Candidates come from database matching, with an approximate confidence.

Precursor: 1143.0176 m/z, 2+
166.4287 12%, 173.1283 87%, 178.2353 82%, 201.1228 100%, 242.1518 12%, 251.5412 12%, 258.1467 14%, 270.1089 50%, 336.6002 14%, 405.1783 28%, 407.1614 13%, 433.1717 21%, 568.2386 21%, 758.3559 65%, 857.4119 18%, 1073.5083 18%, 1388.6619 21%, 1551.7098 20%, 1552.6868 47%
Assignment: TVTPDGYYSDLSEVHTLQME
Probability: 0.90
Modifications: none
Calculated mass: 2284.0205 Da
Precursor error: +0.0 ppm
Bonds covered: 7 of 19
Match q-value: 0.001
Species: Trichoplusia ni
Specificity: one end was not made by the enzyme
Stretches of unproven order: T1-V2, T3-Y7, S9-L11, S12-E13, H15-L17, Q18-E20
Explained peaks:
201.1228  b2+
173.1283  a2+
758.3559  y6+
270.1089  internal PDG
1388.6619  y12+
433.1717  internal PDGY
1551.7098  y13+
1073.5083  y9+
857.4119  y7+
407.1614  y3+
242.1518  internal LQ

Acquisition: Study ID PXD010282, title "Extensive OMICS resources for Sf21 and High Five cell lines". Species in the dataset: Spodoptera frugiperda and Trichoplusia ni. Sample conditions: strain: High Five; material: cells; extract: tryptic peptides, high pH reversed-phase prefractionated; method: MaxQuant Andromeda peak list, HCD FTMS. Peptides were generated by digestion with trypsin. The peak lists were processed by MaxQuant, which moves fragments of known charge to their 1+ m/z.